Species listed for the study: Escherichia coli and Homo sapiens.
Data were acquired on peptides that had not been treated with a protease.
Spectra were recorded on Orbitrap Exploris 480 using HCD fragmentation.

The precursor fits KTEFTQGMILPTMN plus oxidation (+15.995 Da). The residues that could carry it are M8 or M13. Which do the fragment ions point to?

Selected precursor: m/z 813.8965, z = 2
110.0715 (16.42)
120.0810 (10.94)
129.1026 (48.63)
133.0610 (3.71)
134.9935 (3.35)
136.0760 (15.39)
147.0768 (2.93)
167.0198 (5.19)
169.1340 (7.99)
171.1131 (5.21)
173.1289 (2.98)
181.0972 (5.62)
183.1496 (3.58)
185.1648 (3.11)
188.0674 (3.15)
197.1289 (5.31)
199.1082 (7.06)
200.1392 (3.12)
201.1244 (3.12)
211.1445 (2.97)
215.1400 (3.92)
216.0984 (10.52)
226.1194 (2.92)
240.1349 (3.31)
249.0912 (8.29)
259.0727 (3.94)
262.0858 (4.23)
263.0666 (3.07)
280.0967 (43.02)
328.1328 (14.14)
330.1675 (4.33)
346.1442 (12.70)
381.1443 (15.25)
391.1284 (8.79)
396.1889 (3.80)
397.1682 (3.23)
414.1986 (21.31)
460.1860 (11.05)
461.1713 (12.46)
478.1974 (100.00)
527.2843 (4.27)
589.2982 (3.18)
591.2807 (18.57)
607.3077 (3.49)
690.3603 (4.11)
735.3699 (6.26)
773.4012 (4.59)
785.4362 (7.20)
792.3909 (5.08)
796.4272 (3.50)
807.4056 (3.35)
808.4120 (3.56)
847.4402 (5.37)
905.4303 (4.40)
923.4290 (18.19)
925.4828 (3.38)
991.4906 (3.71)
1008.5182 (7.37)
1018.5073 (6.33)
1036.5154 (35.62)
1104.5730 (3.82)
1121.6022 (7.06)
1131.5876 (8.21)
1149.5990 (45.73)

The peptide is KTEFTQGMILPTM[+15.9949]N; the site is M13. y2 at 280.0967, y4 at 478.1974 and b10 at 1149.5990 will fit M13 but will not fit M8.

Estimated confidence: almost certain, 99%
Identified fragments: 133.0610 y1 +N | 280.0967 y2 +M[+15.9949] | 381.1443 y3 +T | 478.1974 y4 +P | 591.2807 y5 +L | 607.3077 b5 | 735.3699 b6 +Q | 792.3909 b7 +G | 923.4290 b8 +M | 1036.5154 b9 +I | 1149.5990 b10 +L | 216.0984 y2-CH4SO | 262.0858 y2-H2O | 263.0666 y2-NH3 | 414.1986 y4-CH4SO | 460.1860 y4-H2O | 461.1713 y4-NH3 | 527.2843 y5-CH4SO | 589.2982 b5-H2O | 1018.5073 b9-H2O | 1131.5876 b10-H2O | 1008.5182 a9 | 1121.6022 a10 | 171.1131 internal-PT-CO | 181.0972 internal-PT-H2O | 183.1496 internal-LP-CO | 199.1082 internal-PT | 211.1445 internal-LP | 249.0912 internal-TM[+15.9949] | 328.1328 internal-PTM[+15.9949]-H2O | 346.1442 internal-PTM[+15.9949] | 120.0810 immonium F